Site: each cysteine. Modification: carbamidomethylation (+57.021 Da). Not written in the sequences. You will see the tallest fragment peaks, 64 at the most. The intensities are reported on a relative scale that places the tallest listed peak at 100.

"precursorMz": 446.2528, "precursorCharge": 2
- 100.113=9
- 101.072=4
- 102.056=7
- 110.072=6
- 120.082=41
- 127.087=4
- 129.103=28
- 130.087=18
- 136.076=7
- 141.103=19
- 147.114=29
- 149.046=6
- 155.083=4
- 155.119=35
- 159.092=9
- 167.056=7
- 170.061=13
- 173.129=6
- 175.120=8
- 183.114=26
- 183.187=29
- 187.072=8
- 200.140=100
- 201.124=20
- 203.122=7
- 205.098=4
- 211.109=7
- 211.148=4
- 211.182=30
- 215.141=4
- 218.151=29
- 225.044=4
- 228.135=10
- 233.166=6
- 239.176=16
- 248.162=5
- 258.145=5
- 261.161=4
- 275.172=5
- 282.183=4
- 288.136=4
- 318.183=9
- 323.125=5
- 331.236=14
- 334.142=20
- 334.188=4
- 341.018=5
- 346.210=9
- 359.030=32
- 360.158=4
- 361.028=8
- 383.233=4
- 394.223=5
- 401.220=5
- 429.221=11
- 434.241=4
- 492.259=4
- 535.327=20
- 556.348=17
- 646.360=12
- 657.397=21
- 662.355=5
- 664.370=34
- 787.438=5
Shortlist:
#1 NIEGFLAK 99%
Mods: none
Bonds covered: 5 of 7
From protein: Small ribosomal subunit protein uS4m (CAALFM_CR04140WA, Q5A6Q6)
Species: Candida albicans
Measured neutral mass: 890.491 Da
Order not fixed by the main ion series: N1-I2, G4-F5
Peak labels:
- 100.113=9 "?"
- 101.072=4 "?"
- 102.056=7 "immonium E"
- 110.072=6 "?"
- 120.082=41 "immonium F"
- 127.087=4 "?"
- 129.103=28 "y1-H2O"
- 130.087=18 "y1-NH3"
- 136.076=7 "?"
- 141.103=19 "?"
- 147.114=29 "y1"
- 149.046=6 "?"
- 155.083=4 "?"
- 155.119=35 "?"
- 159.092=9 "?"
- 167.056=7 "?"
- 170.061=13 "?"
- 173.129=6 "?"
- 175.120=8 "?"
- 183.114=26 "?"
- 183.187=29 "?"
- 187.072=8 "?"
- 200.140=100 "a2"
- 201.124=20 "y2-NH3"
- 203.122=7 "?"
- 205.098=4 "?"
- 211.109=7 "b2-NH3"
- 211.148=4 "?"
- 211.182=30 "?"
- 215.141=4 "?"
- 218.151=29 "y2"
- 225.044=4 "?"
- 228.135=10 "b2"
- 233.166=6 "?"
- 239.176=16 "?"
- 248.162=5 "?"
- 258.145=5 "?"
- 261.161=4 "?"
- 275.172=5 "?"
- 282.183=4 "?"
- 288.136=4 "?"
- 318.183=9 "GFL internal"
- 323.125=5 "?"
- 331.236=14 "y3"
- 334.142=20 "EGF internal"
- 334.188=4 "?"
- 341.018=5 "?"
- 346.210=9 "?"
- 359.030=32 "?"
- 360.158=4 "?"
- 361.028=8 "?"
- 383.233=4 "?"
- 394.223=5 "?"
- 401.220=5 "?"
- 429.221=11 "?"
- 434.241=4 "?"
- 492.259=4 "?"
- 535.327=20 "y5"
- 556.348=17 "?"
- 646.360=12 "y6-H2O"
- 657.397=21 "?"
- 662.355=5 "?"
- 664.370=34 "y6"
- 787.438=5 "?"

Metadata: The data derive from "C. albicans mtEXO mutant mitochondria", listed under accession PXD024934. Species of origin: Candida albicans. Recorded for this sample: material: isolated mitochondria; extract: FASP trypsin digest. The enzyme used for digestion was trypsin. MS/MS on LTQ Orbitrap Elite, fragmentation by HCD.